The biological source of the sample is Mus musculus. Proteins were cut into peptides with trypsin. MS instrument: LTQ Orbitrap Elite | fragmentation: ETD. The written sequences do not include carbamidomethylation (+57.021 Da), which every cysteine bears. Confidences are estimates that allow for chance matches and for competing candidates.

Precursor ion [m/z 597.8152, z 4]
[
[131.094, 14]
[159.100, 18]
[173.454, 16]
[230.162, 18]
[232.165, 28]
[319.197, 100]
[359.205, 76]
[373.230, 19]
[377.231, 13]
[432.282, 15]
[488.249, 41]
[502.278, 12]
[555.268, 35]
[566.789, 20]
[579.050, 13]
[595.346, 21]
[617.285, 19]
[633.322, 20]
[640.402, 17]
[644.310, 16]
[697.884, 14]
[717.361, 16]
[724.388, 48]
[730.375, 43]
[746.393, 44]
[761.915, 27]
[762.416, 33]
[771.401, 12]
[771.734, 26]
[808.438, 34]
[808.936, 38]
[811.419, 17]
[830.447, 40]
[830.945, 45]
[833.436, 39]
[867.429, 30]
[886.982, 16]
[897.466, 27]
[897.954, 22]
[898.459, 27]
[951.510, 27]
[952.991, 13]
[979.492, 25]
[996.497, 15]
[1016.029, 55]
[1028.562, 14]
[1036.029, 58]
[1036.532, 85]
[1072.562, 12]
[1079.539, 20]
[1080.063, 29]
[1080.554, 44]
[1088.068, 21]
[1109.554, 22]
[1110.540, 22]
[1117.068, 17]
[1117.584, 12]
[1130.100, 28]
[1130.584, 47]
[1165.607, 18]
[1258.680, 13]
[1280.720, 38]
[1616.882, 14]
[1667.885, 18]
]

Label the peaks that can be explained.
746.393 (y6); 131.094 (z1); 230.162 (z2); 359.205 (z3); 488.249 (z4); 617.285 (z5); 730.375 (z6); 867.429 (z7); 555.268 (z9++); 633.322 (z10++); 833.436 (z14++); 897.954 (z15++); 979.492 (z16++); 1036.029 (z17++); 1079.539 (z18++); 232.165 (c2); 319.197 (c3); 432.282 (c4); 595.346 (c5); 724.388 (c6); 811.419 (c7); 1280.720 (c11); 697.884 (c12++); 761.915 (c13++); 830.447 (c14++); 886.982 (c15++); 951.510 (c16++); 1016.029 (c17++); 1080.554 (c18++); 1130.100 (c19++); 996.497 (z8+H); 1110.540 (z9+H); 762.416 (c13++ M+1); 830.945 (c14++ M+1); 898.459 (z15++ M+1); 1036.532 (z17++ M+1)

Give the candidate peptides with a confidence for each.
LTSLYESLSLRNQHLEEEVK
Match probability: 99%
Other contenders: none in contention

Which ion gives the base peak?
m/z 319.197, ion c3, the first 3 residues (LTS), charge 1+.

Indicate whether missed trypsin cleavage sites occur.
1 missed, following R11.